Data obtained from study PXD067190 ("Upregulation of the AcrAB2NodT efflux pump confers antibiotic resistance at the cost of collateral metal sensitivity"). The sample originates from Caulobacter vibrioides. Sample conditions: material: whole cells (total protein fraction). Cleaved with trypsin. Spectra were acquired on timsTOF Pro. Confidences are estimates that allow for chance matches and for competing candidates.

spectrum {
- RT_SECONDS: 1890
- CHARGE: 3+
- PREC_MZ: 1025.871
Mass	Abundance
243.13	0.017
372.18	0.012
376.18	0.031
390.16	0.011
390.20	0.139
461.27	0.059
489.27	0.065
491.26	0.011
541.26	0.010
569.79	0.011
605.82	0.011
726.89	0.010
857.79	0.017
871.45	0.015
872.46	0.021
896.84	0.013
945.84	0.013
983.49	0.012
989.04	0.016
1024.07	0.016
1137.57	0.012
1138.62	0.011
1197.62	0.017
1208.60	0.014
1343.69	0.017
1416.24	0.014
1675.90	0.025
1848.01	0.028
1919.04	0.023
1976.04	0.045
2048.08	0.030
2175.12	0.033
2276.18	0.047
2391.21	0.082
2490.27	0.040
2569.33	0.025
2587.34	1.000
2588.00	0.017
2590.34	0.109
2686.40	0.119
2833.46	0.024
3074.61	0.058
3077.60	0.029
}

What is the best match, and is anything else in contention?
IEFVPVDTQAGATAALAVLAHEGAALSPEAR, probability 0.99

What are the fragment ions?
b2 (243.13), int(EFV) (376.18), b3 (390.20), a4 (461.27), b4 (489.27), y5-H2O (541.26), y9 (871.45), y10-NH3 (983.49), y11 (1137.57), y24(2+) (1138.62), y12 (1208.60), y28(2+) (1343.69), y17 (1675.90), y19 (1848.01), y20 (1919.04), y21 (1976.04), y23 (2175.12), y24 (2276.18), y25 (2391.21), y26 (2490.27), y27-H2O (2569.33), y27 (2587.34), y28 (2686.40), y29 (2833.46)